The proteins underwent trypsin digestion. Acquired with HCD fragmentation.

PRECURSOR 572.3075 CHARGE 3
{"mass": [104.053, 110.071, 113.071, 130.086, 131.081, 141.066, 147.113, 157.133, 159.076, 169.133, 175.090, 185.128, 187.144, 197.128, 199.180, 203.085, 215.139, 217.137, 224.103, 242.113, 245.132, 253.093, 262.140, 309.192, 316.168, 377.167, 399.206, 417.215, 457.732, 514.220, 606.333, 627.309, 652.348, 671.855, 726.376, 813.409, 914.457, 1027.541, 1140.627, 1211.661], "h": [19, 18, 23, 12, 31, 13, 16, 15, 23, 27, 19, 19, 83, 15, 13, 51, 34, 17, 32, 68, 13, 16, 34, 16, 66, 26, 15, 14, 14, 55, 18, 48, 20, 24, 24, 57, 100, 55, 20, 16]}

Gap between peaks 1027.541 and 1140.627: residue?
Gap 113.086: leucine or isoleucine (L/I), residue mass 113.084.

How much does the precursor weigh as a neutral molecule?
1713.901 Da = 3 × (m/z − 1.00728).

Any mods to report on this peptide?
No modification to report.

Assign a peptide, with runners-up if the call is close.
GTTIMALLTSVLHDDK
Est. probability: 99%

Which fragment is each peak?
y8+ = 914.457, int TI-CO = 187.144, b3-H2O+ = 242.113, int IMA = 316.168, y7+ = 813.409, y4+ = 514.220, y9+ = 1027.541, int MA = 203.085, y5+ = 627.309, int TI = 215.139, y2+ = 262.140, a2+ = 131.081, y3+ = 377.167, y12++ = 671.855, y6+ = 726.376, b2+ = 159.076, y10+ = 1140.627, int MA-CO = 175.090, M immonium = 104.053, int AL = 185.128, y11++ = 606.333, H immonium = 110.071, int IM-CO = 217.137, int HD = 253.093, y11+ = 1211.661, y1+ = 147.113, int AL-CO = 157.133, int TI-H2O = 197.128, y8++ = 457.732, int TIMA = 417.215, int IM = 245.132, b2-H2O+ = 141.066, y1-NH3+ = 130.086